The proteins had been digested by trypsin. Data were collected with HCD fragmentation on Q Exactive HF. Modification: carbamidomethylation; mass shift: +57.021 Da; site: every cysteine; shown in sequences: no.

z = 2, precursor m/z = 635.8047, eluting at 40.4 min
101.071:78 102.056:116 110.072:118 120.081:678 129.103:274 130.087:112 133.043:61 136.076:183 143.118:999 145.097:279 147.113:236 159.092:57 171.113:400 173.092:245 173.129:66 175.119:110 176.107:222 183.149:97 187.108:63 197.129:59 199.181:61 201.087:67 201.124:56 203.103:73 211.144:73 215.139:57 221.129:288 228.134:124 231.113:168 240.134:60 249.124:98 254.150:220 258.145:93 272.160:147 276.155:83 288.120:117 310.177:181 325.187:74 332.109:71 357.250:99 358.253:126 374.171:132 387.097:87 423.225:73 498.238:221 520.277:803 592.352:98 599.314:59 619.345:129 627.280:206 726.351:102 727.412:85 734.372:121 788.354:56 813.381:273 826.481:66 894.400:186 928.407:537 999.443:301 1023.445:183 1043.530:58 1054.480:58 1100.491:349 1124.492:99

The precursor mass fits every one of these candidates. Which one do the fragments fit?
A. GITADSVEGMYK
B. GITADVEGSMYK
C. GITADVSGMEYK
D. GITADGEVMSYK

(A)
How many b and y ions does each candidate match? 12 for A, 9 for B, 10 for C and 9 for D.

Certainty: confident
Annotated peaks:
| m/z | ion |
|---|---|
| 147.113 | y1+ +K |
| 310.177 | y2+ +Y |
| 498.238 | y4+ +GM |
| 627.280 | y5+ +E |
| 726.351 | y6+ +V |
| 813.381 | y7+ +S |
| 928.407 | y8+ +D |
| 999.443 | y9+ +A |
| 1100.491 | y10+ +T |
| 171.113 | b2+ +GI |
| 272.160 | b3+ +T |
| 1124.492 | b11+ |
| 129.103 | y1-H2O+ |
| 130.087 | y1-NH3+ |
| 254.150 | b3-H2O+ |
| 325.187 | b4-H2O+ |
| 143.118 | a2+ |
| 145.097 | int TA-CO |
| 173.092 | int TA |
| 187.108 | int SV |
| 197.129 | int IT-H2O |
| 215.139 | int IT |
| 288.120 | int TAD |
| 102.056 | E immonium |
| 136.076 | Y immonium |